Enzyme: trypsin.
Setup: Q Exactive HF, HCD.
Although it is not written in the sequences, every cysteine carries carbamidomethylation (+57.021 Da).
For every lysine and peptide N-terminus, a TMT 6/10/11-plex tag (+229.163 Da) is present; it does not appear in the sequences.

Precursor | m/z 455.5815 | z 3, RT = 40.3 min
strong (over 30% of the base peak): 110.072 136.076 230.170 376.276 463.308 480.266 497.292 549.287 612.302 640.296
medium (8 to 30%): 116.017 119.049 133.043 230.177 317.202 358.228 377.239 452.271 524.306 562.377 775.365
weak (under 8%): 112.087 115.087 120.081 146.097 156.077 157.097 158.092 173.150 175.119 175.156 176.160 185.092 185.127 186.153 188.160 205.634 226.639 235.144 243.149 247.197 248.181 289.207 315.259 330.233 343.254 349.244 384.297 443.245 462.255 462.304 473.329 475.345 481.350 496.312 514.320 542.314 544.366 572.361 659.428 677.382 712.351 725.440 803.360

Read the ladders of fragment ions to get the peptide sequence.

Neutral precursor mass: 1363.723 Da, from m/z 455.5815 at charge 3+.

Beginning at water plus a proton (19.018), read the y ions from the C-terminus:
y1 376.276: +357.258 = K(+229.16)
y2 463.308: +87.032 = S
y3 562.377: +99.069 = V
y4 725.440: +163.063 = Y
What remains between the final y ion and the whole peptide (MH+)? 639.29 = an open gap

Take a proton (1.007) as the start and read the b series from the N-terminus:
b1 317.202: +316.195 = S with the terminal +229.16
b2 480.266: +163.064 = Y
b3 640.296: +160.030 = C(+57.02)
b4 803.360: +163.064 = Y
From: last b ion; to: whole peptide (MH+ - H2O); difference: 543.36 = an open gap

Matched to SYCYVSK, 1363.721 Da calc.

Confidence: 99%
Identified fragments: Imm-C(cam) 133.043, Imm-Y 136.076, intact tag 230.170, a1 289.207, b1 317.202, y1 376.276, a2 452.271, b2-H2O 462.255, y2 463.308, b2 480.266, y3-H2O 544.366, y3 562.377, a3 612.302, b3 640.296, y4 725.440, a4 775.365, b4 803.360